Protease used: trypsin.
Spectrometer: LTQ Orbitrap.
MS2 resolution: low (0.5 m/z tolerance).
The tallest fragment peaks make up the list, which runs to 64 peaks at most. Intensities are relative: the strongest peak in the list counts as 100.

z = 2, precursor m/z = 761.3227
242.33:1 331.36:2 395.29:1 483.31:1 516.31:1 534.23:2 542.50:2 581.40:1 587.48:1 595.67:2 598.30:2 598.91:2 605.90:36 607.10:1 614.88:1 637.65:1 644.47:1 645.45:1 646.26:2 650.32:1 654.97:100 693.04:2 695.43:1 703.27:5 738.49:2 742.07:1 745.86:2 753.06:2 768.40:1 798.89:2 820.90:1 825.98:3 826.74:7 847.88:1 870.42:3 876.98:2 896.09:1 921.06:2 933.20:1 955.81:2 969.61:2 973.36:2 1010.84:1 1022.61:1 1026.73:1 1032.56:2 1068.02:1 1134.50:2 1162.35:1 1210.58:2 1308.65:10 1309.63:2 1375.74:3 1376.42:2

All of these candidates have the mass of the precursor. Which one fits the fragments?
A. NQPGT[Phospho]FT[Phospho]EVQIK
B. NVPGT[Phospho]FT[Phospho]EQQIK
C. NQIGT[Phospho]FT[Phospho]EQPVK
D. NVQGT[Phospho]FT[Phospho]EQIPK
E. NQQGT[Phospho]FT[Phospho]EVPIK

Selected: B, NVPGT[Phospho]FT[Phospho]EQQIK.

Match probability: 0.99
Ion assignments: 598.30 is b6-H3PO4 | 605.90 is y10-H3PO4++ | 654.97 is y10++ | 973.36 is y7 | 1210.58 is y10-H3PO4 | 1308.65 is y10 | 1375.74 is b11